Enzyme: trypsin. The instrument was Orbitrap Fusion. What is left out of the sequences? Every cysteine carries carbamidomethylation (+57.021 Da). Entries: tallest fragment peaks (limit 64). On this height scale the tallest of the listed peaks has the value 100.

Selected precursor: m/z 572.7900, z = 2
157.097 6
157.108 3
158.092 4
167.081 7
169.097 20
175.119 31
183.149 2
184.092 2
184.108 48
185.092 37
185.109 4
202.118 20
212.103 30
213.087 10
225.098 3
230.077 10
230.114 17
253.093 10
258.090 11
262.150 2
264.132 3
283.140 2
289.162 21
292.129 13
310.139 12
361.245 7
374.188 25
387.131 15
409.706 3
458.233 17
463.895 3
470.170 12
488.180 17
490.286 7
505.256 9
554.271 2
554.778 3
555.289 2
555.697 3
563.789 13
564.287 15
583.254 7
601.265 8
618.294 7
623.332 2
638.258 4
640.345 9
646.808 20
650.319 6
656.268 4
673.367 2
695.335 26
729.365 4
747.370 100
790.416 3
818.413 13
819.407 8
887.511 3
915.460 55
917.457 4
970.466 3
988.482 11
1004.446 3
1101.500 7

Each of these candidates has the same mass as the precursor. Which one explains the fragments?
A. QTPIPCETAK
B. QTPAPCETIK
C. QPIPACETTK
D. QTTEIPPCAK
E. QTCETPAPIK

B = QTPAPCETIK. Matched b and y ion counts: 5 for A, 10 for B, 0 for C, 3 for D and 3 for E.

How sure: very likely
Labelled peaks:
  747.370 y6
  915.460 y8
  212.103 b2-18
  374.188 y6^2
  169.097 int. PA
  202.118 a2
  488.180 int. PCET
  458.233 y8^2
  230.114 b2
  387.131 int. PCE
  818.413 y7
  310.139 b3-17
  258.090 int. PC
  213.087 b2-17
  601.265 int. PCETI
  361.245 y3
  490.286 y4
  650.319 y5
  638.258 b6-17
  729.365 y6-18
  656.268 int. PAPCET
  409.706 y7^2